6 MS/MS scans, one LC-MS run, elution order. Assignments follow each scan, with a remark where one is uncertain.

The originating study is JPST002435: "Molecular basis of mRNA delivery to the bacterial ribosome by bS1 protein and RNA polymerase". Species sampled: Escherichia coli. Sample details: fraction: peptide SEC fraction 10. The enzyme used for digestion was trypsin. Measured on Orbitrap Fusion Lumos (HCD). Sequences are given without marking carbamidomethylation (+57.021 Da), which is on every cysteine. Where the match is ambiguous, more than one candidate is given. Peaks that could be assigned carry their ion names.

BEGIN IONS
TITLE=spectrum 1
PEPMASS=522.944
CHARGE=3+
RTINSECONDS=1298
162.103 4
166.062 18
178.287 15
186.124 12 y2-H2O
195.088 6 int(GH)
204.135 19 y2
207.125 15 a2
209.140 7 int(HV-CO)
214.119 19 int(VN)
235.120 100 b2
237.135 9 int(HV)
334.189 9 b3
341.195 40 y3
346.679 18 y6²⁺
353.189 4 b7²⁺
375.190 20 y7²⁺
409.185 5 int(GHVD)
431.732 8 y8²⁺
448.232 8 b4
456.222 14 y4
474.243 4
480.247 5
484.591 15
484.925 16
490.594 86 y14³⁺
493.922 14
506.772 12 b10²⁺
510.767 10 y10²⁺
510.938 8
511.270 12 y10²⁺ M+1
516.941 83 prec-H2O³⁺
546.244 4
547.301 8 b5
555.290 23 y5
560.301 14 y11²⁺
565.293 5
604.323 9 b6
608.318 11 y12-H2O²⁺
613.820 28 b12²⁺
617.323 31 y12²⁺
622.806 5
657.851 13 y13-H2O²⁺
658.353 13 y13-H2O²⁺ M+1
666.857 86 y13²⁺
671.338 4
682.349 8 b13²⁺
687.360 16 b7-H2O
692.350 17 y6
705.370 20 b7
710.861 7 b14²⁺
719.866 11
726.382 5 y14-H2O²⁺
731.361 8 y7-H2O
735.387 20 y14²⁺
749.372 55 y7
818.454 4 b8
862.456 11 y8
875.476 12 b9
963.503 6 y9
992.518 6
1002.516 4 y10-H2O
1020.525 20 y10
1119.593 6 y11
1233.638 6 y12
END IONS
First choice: PHVNVGTIGHVDHGK (confidence 0.99)
PTMs: none | Species: Escherichia coli

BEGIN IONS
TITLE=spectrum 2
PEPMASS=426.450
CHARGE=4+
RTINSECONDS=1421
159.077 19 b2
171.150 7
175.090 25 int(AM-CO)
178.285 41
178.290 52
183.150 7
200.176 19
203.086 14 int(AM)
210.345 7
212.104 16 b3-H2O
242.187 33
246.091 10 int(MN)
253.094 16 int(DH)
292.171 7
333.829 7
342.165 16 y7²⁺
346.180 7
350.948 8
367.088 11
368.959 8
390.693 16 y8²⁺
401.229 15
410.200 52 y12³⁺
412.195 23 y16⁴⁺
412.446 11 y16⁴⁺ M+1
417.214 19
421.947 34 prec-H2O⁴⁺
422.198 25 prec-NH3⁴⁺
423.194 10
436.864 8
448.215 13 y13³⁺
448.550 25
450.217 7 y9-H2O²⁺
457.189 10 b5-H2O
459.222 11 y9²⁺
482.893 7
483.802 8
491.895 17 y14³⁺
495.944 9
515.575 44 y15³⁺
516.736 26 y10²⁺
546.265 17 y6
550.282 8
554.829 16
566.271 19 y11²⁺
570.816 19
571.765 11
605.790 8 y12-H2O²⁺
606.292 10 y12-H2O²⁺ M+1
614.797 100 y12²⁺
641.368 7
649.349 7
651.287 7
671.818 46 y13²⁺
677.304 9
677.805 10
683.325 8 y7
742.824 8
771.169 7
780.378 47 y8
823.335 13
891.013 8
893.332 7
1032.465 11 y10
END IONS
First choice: GTAMNPVDHPHGGGE(+14.02)GR (confidence 0.80) / none of these (confidence 0.20)

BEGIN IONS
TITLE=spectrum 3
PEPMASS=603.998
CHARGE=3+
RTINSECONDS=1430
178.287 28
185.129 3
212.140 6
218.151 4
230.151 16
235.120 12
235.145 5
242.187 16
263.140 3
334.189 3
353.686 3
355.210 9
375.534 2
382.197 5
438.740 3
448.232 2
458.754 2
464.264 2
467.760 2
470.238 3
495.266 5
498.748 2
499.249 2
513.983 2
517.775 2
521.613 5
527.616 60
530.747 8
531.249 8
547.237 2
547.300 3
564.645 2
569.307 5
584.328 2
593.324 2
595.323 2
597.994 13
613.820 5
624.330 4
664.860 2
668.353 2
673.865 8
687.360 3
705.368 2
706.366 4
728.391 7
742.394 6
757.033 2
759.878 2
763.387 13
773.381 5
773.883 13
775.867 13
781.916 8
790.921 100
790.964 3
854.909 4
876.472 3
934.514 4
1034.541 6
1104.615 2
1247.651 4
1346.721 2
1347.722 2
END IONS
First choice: unidentified

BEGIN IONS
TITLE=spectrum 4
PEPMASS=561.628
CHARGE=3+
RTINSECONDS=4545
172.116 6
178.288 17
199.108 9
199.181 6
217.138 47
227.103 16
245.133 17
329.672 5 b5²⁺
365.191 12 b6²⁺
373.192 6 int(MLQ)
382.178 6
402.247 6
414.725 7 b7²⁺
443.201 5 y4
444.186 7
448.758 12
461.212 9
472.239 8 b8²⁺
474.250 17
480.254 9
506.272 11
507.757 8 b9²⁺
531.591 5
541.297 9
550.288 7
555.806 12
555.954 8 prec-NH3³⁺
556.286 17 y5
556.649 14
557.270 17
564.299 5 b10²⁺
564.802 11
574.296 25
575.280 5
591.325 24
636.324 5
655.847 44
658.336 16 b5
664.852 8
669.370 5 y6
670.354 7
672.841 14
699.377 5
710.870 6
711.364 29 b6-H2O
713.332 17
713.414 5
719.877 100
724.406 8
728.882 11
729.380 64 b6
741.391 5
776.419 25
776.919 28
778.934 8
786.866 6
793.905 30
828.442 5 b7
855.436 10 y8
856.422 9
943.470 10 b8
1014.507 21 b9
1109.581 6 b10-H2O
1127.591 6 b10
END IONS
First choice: RMLQEAVDALLD(-18.01)NGR (confidence 0.40) / none of these (confidence 0.60)

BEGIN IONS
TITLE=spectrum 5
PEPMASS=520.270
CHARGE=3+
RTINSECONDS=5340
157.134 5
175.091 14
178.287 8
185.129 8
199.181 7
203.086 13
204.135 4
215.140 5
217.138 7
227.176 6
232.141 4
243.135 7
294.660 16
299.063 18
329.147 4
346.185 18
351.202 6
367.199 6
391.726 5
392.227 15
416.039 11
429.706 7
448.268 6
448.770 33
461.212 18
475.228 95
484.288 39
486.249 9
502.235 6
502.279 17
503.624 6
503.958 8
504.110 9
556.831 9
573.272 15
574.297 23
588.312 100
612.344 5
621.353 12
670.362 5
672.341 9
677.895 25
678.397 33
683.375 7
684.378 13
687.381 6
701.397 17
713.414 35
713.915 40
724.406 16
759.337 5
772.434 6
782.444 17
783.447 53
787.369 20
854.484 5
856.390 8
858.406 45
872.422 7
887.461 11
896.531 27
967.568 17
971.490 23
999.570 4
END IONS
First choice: no confident match

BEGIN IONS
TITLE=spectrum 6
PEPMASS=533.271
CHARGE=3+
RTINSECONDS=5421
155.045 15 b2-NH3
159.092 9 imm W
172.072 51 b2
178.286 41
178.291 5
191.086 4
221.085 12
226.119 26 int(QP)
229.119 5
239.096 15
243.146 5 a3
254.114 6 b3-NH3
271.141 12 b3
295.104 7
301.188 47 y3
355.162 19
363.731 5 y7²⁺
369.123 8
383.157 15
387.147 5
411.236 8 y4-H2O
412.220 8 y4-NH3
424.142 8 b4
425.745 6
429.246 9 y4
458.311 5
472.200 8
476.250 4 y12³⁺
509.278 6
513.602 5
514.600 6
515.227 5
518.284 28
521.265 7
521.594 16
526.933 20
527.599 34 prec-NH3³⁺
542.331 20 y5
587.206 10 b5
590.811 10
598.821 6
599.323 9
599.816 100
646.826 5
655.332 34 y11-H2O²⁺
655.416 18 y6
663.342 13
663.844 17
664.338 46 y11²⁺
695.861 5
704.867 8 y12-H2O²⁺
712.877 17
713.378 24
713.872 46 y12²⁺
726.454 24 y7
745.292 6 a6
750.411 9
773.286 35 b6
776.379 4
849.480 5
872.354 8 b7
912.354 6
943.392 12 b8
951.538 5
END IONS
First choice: GNVEYWVALIQPGK with an aluminium ion in place of three protons (+23.958 Da); the site is not settled (confidence 0.90)
Species: Escherichia coli